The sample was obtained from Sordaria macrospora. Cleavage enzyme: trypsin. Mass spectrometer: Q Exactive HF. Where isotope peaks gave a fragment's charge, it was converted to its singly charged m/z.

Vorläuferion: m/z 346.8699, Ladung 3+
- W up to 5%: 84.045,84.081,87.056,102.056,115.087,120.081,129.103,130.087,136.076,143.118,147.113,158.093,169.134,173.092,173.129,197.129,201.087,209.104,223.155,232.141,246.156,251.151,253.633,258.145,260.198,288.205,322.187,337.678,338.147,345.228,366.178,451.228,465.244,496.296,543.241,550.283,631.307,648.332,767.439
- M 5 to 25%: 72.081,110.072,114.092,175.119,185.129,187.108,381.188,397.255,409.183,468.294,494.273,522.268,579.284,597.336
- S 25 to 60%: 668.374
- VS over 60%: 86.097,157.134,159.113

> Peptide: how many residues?
A total of 10 residues.

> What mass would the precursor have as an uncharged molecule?
Neutral mass: 1037.588 Da; formula: (m/z − 1.00728) × 3.

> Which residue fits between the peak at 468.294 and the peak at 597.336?
Between the peaks lies a gap of 129.042, matching glutamate (E), for which the residue mass is 129.043.

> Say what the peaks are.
[(72.08, "immonium V"), (84.05, "immonium E-H2O"), (84.08, "immonium K-NH3"), (86.10, "immonium L/I"), (102.06, "immonium E"), (110.07, "immonium H"), (129.10, "y1-H2O"), (130.09, "y1-NH3"), (147.11, "y1"), (157.13, "a2"), (159.11, "int SV-CO"), (173.09, "int AE-CO"), (185.13, "b2"), (187.11, "int SV"), (201.09, "int AE"), (209.10, "int AH"), (223.16, "int HL-CO"), (251.15, "int HL"), (258.15, "int SVA"), (260.20, "y2"), (322.19, "int AHL"), (338.15, "int EAH"), (397.26, "y3"), (409.18, "int AEAH"), (451.23, "int EAHL"), (468.29, "y4"), (597.34, "y5"), (668.37, "y6"), (767.44, "y7")]

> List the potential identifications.
AISVAEAHLK - almost certain, 99%

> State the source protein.
Uncharacterized protein (SMACR_02671, A0A8S9A356), residues 136 to 145.

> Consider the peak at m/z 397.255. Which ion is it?
It is y3 at m/z 397.255: the last 3 residues (HLK), charge 1+.

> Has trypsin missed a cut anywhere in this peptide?
No, none.

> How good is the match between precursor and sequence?
From the calculated m/z, 346.8696, an error of +0.9 ppm follows.